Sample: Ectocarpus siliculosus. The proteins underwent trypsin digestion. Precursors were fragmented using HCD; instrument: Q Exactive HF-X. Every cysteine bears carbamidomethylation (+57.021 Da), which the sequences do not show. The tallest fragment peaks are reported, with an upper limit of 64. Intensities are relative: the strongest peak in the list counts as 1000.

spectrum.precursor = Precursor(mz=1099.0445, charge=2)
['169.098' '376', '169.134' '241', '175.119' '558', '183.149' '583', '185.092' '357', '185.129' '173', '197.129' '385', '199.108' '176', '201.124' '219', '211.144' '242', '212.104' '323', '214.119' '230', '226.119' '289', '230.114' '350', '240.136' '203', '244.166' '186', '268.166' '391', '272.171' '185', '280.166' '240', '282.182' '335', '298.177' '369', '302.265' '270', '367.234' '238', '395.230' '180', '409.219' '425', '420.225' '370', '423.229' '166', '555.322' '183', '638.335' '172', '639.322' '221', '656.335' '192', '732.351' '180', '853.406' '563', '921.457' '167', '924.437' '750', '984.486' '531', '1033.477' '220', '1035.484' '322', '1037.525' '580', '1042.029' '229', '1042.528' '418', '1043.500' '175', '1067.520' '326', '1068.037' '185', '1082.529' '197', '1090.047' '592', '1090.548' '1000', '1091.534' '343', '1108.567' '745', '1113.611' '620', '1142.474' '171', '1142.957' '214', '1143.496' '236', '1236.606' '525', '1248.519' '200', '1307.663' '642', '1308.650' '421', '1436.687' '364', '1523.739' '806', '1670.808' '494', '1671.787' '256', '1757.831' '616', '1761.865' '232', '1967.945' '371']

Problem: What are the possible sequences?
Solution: QTPISFSEAQALASELDAYR
Estimated confidence: 0.99
Could also be: none

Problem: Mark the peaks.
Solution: 175.119: y1; 183.149: internal PI-CO; 185.129: internal AL; 199.108: internal TP; 201.124: internal IS; 211.144: internal PI; 212.104: b2-H2O; 230.114: b2; 280.166: internal PIS-H2O; 298.177: internal PIS; 409.219: y3; 423.229: b4-NH3; 656.335: b6-H2O; 853.406: y7; 924.437: y8; 984.486: y18²⁺; 1037.525: y9; 1090.047: precursor-H2O²⁺; 1090.548: precursor-NH3²⁺; 1091.534: y10-NH3; 1108.567: y10; 1236.606: y11; 1307.663: y12; 1436.687: y13; 1523.739: y14; 1670.808: y15; 1757.831: y16; 1967.945: y18

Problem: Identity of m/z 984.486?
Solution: The signal at m/z 984.486 is annotated y18²⁺: the last 18 residues (PISFSEAQALASELDAYR), charge 2+.

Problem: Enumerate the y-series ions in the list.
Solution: y1, y3, y7, y8, y9, y10, y11, y12, y13, y14, y15, y16 and y18.

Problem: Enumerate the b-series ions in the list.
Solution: b2.

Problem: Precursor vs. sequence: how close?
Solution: From the calculated m/z, 1099.0422, an error of +2.1 ppm follows.